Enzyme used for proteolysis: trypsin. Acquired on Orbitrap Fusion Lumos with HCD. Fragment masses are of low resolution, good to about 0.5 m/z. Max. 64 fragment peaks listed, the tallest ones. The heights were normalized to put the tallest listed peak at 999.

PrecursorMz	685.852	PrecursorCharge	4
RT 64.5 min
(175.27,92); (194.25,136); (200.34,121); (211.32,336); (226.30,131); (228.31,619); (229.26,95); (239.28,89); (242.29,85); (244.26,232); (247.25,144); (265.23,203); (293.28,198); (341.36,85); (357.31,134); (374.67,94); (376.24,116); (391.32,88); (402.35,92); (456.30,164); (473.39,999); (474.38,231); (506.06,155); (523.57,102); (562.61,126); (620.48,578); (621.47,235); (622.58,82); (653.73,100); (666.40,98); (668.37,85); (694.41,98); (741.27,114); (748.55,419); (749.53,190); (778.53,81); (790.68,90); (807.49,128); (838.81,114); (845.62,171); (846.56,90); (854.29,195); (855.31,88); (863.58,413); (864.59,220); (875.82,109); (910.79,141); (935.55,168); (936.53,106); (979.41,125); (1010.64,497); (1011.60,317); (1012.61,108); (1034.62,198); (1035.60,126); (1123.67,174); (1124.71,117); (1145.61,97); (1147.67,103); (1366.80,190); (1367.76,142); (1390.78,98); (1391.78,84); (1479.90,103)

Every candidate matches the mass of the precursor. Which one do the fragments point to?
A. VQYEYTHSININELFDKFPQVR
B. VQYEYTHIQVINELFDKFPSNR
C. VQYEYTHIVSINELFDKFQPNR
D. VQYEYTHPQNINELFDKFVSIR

B - VQYEYTHIQVINELFDKFPSNR. b and y ions matched in the spectrum: 8 for A, 22 for B, 11 for C and 17 for D.

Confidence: 99%
Fragment annotation: y1 = 175.27; y3 = 376.24; y4 = 473.39; y5 = 620.48; y6 = 748.55; y7 = 863.58; y8 = 1010.64; y8(2+) = 506.06; y9 = 1123.67; y9(2+) = 562.61; y11 = 1366.80; y12 = 1479.90; y14(2+) = 854.29; y15(2+) = 910.79; y16(2+) = 979.41; y20(3+) = 838.81; b2 = 228.31; b3 = 391.32; b8 = 1034.62; y4-17 = 456.30; b2-17 = 211.32; b5-17 = 666.40; b9-17 = 1145.61; a2 = 200.34; y4 13C = 474.38; y5 13C = 621.47; y6 13C = 749.53; y7 13C = 864.59; y8 13C = 1011.60; b8 13C = 1035.60; y9 13C = 1124.71; y11 13C = 1367.76